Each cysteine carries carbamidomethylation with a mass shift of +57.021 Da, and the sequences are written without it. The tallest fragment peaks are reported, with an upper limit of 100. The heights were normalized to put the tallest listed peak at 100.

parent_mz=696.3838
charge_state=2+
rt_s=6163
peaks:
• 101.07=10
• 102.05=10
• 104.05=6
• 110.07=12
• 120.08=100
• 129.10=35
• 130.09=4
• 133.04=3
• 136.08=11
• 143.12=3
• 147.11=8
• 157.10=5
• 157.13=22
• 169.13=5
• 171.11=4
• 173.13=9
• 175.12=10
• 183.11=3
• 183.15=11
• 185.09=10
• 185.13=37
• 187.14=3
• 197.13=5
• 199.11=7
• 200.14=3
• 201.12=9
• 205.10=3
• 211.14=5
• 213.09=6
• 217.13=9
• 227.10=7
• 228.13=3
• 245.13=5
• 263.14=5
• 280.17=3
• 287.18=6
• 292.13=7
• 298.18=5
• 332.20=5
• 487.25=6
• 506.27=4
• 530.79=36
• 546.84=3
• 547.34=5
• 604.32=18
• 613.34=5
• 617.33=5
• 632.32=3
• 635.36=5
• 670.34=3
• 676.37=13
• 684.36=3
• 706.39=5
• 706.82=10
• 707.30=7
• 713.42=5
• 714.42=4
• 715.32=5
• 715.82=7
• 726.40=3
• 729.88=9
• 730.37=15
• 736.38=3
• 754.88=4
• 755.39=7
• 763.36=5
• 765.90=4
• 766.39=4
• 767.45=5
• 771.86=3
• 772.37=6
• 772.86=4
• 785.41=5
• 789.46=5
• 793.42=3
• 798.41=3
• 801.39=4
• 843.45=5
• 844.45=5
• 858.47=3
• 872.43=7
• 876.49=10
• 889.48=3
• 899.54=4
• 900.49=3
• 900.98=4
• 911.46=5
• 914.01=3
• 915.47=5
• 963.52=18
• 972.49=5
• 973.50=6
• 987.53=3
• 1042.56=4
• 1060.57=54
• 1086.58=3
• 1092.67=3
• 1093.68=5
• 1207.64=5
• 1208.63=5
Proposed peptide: ALFPSSIGLDMLK 0.99
Molecular formula: C64H106N14O18S | Precursor mass error: +0.0 ppm | Bond coverage: 8 of 12 | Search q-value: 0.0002 | Neutral mass: 1390.753 Da | Order not shown by the fragments: A1-L2, G8-L9, D10-L12
Peak assignments:
* 104.05 = immonium M
* 120.08 = immonium F
* 129.10 = y1-18
* 130.09 = y1-17
* 143.12 = IG-28 internal
* 147.11 = y1
* 157.10 = PS-28 internal
* 157.13 = a2
* 171.11 = IG internal
* 173.13 = SI-28 internal
* 183.11 = SI-18 internal
* 185.09 = PS internal
* 185.13 = b2
* 201.12 = SI internal
* 217.13 = FP-28 internal
* 245.13 = FP internal
* 332.20 = b3
* 506.27 = y4
* 530.79 = y10^2
* 604.32 = y11^2
* 676.37 = y6
* 789.46 = y7
* 876.49 = y8
* 963.52 = y9
* 1042.56 = y10-18
* 1060.57 = y10
* 1207.64 = y11
Probably mixed in: GKRQQEEENEGGSILSGFAPEFLEHAFVVDR, 5+, precursor 695.94. Ions: y1 175.12, y5 635.36, y6 706.39, y7 843.45, y8 972.49

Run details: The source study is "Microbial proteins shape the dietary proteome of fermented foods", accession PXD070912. Conditions of this sample: material: tempeh; extract: SDS lysate, S-Trap tryptic peptides. Proteins were subjected to digestion with trypsin. Acquisition details: instrument Orbitrap Exploris 480, fragmentation HCD.